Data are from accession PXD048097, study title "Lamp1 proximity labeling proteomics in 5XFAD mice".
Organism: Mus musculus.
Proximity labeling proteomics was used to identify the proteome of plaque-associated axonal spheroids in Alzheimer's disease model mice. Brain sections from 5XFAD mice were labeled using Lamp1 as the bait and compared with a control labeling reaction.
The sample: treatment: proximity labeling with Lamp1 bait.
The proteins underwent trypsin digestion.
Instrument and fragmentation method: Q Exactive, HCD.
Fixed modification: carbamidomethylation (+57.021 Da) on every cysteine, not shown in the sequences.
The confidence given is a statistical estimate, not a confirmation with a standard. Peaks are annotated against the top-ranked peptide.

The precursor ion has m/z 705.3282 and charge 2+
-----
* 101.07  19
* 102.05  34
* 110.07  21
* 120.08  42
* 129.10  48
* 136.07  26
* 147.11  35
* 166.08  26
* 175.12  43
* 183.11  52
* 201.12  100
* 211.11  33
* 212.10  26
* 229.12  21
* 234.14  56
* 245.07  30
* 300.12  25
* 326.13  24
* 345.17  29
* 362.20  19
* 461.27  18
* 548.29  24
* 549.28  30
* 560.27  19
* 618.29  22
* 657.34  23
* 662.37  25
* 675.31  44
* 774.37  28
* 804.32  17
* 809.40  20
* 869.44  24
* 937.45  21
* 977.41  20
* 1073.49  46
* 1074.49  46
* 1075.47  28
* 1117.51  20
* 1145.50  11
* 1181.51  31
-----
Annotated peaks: nothing assigned
Top hit: no peptide assigned